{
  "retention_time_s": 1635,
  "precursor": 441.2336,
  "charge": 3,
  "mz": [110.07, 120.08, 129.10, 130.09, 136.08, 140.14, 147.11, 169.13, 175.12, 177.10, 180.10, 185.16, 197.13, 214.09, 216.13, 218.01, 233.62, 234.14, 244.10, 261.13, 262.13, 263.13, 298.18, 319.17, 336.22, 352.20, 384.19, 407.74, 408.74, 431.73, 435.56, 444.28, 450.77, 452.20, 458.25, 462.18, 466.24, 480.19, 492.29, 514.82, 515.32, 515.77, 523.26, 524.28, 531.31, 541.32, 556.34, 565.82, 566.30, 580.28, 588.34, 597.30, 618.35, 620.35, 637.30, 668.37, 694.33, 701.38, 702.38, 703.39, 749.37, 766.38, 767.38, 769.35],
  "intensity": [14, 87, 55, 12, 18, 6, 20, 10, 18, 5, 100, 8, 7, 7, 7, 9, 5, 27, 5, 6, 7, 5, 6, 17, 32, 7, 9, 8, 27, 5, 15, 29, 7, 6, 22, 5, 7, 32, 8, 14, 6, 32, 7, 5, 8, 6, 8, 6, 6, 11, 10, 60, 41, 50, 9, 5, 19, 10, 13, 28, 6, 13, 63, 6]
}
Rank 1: KYDEDLGRVAR (confidence 99%)
Modifications: none; Chemical formula: C56H92N18O19; Precursor error: +0.3 ppm; Cleavages seen: 5 of 10; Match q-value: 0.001; Source protein: Spermatogenesis-associated serine-rich protein 2 (Spats2, Q8K1N4); Location: 343-353; Order taken from the database: E4-D5, L6-A10
Peak labels:
y1 +R	175.12
y6 2+	336.22
y8 2+ +ED	458.25
y9 2+ +D	515.77
y10 2+ +Y	597.30
y5-NH3	541.32
parent-NH3 3+	435.56
imm Y	136.08
Likely co-fragmented peptide: HGGGGGGFGGGGFGSR (3+), giving y3 319.17, y4 466.24, b7 480.19, y5 523.26, y6 580.28, y7 637.30, y8 694.33

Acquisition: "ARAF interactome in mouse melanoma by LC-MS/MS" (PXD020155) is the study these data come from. Sample from Mus musculus. Enzyme: trypsin. MS2 spectra: HCD, acquired on Q Exactive HF-X.